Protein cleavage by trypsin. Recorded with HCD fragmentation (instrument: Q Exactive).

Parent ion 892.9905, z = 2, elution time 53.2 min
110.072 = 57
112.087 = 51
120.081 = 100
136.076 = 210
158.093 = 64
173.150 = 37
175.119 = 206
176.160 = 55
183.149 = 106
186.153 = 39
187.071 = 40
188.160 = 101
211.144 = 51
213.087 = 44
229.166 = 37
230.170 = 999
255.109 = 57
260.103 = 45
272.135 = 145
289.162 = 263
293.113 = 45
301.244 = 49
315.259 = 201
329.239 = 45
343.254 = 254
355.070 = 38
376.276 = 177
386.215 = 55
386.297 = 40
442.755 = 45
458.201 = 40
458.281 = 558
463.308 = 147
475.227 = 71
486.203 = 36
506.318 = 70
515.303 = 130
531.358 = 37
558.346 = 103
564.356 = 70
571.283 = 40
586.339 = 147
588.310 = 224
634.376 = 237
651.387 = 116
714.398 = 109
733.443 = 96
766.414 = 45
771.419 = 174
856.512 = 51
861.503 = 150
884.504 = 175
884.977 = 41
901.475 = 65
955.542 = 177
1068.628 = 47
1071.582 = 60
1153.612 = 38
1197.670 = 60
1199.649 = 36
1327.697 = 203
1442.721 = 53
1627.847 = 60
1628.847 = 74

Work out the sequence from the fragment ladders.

The uncharged mass of the precursor at m/z 892.9905 (2+) is 1783.966 Da.

From a start of water plus a proton (19.018), the y ions read from the C-terminal end:
y1 175.119: +156.101 = R
y2 289.162: +114.043 = N
y? 475.227: +186.065 = perhaps W, or A + D, or E + G (order unknown)
y? 588.310: +113.083 = L/I
y? 901.475: +313.165 = a gap, left open
y? 1071.582: +170.107 = perhaps A + V, or G + L/I (order unknown)
y? 1199.649: +128.067 = Q
y? 1327.697: +128.048 = perhaps Q, or A + G (order unknown)
y? 1442.721: +115.024 = D
Interval from the last y ion to the full peptide (MH+): 342.25 = L/I with the terminal +229.16

b series | from N-terminus | start H+ (1.007):
b1 343.254: +342.247 = L/I with the terminal +229.16
b2 458.281: +115.027 = D
b3 515.303: +57.022 = G
b4 586.339: +71.036 = A
b5 714.398: +128.059 = Q
b6 771.419: +57.021 = G
b7 884.504: +113.085 = L/I
b8 955.542: +71.038 = A
b9 1068.628: +113.086 = L/I
b10 1197.670: +129.042 = E

Result: (tmt)-LDGAQGLALEL[186.065]NR, incomplete where a mass is shown. L stands for leucine or isoleucine, which have the same mass.

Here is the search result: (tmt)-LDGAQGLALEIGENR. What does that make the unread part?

Gap 186.065 -> GE (186.064)
Its calculated mass is 1783.963 Da, and the precursor gives 1783.966.

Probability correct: 0.99
Peaks accounted for:
y1 175.12
y2 289.16
y4 475.23
y5 588.31
y8 901.48
y10 1071.58
y11 1199.65
y13 1327.70
y14 1442.72
b1 343.25
b2 458.28
b3 515.30
b4 586.34
b5 714.40
b6 771.42
b7 884.50
b8 955.54
b9 1068.63
b10 1197.67
y1-NH3 158.09
y2-NH3 272.14
y4-NH3 458.20
y5-NH3 571.28
a1 315.26
a4 558.35
a7 856.51
internal GE 187.07
Imm-R-NH3 112.09
tag ion 230.17